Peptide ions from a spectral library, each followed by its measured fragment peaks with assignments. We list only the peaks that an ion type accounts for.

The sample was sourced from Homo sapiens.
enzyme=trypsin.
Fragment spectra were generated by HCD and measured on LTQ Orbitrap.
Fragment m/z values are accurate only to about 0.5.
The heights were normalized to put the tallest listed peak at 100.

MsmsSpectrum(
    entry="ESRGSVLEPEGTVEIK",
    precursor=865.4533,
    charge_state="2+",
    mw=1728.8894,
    ions=[
    (242.12, 9, "y_2-H2O"),
    (260.18, 36, "y_2"),
    (371.21, 25, "y_3-H2O"),
    (373.17, 13, "b_3"),
    (389.17, 15, "y_3"),
    (413.10, 9, "b_4-NH3"),
    (571.27, 9, "b_11 2+ or y_5-H2O"),
    (599.31, 9, "b_6-NH3"),
    (729.44, 27, "b_7"),
    (730.29, 10, "b_7 isotope"),
    (830.42, 22, "a_8"),
    (840.33, 10, "b_8-H2O"),
    (856.41, 9, "parent-H2O 2+"),
    (858.44, 100, "b_8"),
    (859.42, 40, "b_8 isotope"),
    (872.50, 28, "y_8"),
    (1141.48, 11, "b_11"),
    (1214.57, 12, "a_12"),
    (1224.59, 12, "b_12-H2O"),
    (1242.54, 17, "b_12"),
    (1313.66, 23, "a_13"),
    (1341.55, 9, "b_13"),
    (1470.72, 45, "b_14"),
    (1471.63, 25, "b_14 isotope")
]
)
Reliability: near certain

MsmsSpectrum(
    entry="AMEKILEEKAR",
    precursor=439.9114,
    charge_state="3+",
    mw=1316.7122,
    ions=[
    (203.08, 11, "b_2"),
    (228.11, 6, "y_2-H2O"),
    (246.14, 23, "y_2"),
    (332.12, 6, "b_3"),
    (357.19, 9, "y_3-NH3"),
    (374.22, 25, "y_3"),
    (375.20, 6, "y_3 isotope"),
    (416.37, 8, "y_10 3+"),
    (429.73, 7, "y_7 2+"),
    (460.36, 6, "b_4"),
    (493.78, 20, "y_8 2+"),
    (503.31, 48, "y_4"),
    (504.32, 10, "y_4 isotope"),
    (549.31, 14, "y_9-H2O 2+"),
    (558.32, 9, "y_9 2+"),
    (572.33, 6, "b_10 2+"),
    (573.29, 8, "b_5"),
    (623.82, 6, "y_10 2+"),
    (632.35, 53, "y_5"),
    (633.28, 12, "y_5 isotope"),
    (686.40, 6, "b_6"),
    (727.41, 6, "y_6-H2O"),
    (728.43, 7, "y_6-NH3"),
    (745.44, 100, "y_6"),
    (746.40, 29, "y_6 isotope"),
    (841.46, 6, "y_7-NH3"),
    (858.50, 48, "y_7"),
    (859.51, 28, "y_7 isotope")
]
)
Reliability: near certain

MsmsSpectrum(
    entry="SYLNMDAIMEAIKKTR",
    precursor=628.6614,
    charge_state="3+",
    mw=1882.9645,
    ions=[
    (223.14, 100, "a_2"),
    (251.08, 28, "b_2"),
    (276.15, 5, "y_2"),
    (364.20, 4, "b_3"),
    (404.27, 9, "y_3"),
    (488.77, 8, "y_8 2+"),
    (532.37, 15, "y_4"),
    (533.36, 4, "y_4 isotope"),
    (545.33, 12, "y_9 2+ or y_14 3+"),
    (580.85, 9, "y_10 2+"),
    (611.29, 5, "b_11-H2O 2+"),
    (638.38, 10, "y_11 2+"),
    (645.45, 10, "y_5"),
    (703.89, 12, "y_12 2+"),
    (716.49, 19, "y_6"),
    (717.47, 7, "y_6 isotope"),
    (760.92, 12, "y_13 2+"),
    (817.40, 7, "y_14 2+"),
    (845.53, 27, "y_7"),
    (846.52, 12, "y_7 isotope"),
    (976.57, 53, "y_8"),
    (977.53, 27, "y_8 isotope"),
    (1089.66, 17, "y_9"),
    (1090.68, 10, "y_9 isotope"),
    (1160.66, 9, "y_10"),
    (1161.64, 8, "y_10 isotope"),
    (1275.72, 15, "y_11"),
    (1276.72, 10, "y_11 isotope"),
    (1406.76, 3, "y_12"),
    (1407.78, 3, "y_12 isotope")
]
)
Reliability: near certain

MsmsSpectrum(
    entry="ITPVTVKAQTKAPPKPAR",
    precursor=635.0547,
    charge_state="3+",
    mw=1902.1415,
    ions=[
    (215.11, 20, "b_2"),
    (228.07, 20, "y_2-H2O"),
    (333.22, 61, "y_6 2+"),
    (432.75, 21, "y_8 2+"),
    (564.08, 85, "y_16 3+"),
    (568.33, 25, "y_5"),
    (582.81, 21, "y_11 2+"),
    (646.84, 34, "y_12 2+"),
    (665.42, 100, "y_6"),
    (666.40, 37, "y_6 isotope"),
    (696.43, 19, "y_13 2+"),
    (736.48, 32, "y_7"),
    (746.98, 62, "y_14 2+"),
    (796.59, 33, "y_15 2+"),
    (810.46, 48, "b_8"),
    (845.48, 56, "y_16 2+"),
    (864.48, 25, "y_8"),
    (1093.63, 21, "y_10"),
    (1164.71, 19, "y_11")
]
)
Reliability: near certain